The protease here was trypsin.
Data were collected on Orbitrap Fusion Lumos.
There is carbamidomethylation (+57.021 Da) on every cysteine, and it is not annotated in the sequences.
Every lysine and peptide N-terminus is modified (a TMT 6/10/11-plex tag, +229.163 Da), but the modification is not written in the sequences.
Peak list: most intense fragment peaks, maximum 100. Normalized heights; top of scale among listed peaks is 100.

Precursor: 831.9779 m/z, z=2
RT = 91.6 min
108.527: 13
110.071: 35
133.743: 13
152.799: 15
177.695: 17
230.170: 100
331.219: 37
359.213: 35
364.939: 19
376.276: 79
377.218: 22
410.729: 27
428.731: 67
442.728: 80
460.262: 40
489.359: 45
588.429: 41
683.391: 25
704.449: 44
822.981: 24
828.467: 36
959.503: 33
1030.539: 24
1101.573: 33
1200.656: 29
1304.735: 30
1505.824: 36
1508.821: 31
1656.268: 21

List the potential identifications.
ETGPTLMAAVSK [99%]

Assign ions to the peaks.
m/z 230.170: whole tag
m/z 331.219: a1+
m/z 359.213: b1+
m/z 376.276: y1+
m/z 460.262: b2+
m/z 704.449: y5+
m/z 822.981: p-H2O++
m/z 828.467: b6+
m/z 959.503: b7+
m/z 1030.539: b8+
m/z 1101.573: b9+
m/z 1200.656: b10+
m/z 1304.735: y11+

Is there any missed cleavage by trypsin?
No site was missed.

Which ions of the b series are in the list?
b1, b2, b6, b7, b8, b9 and b10.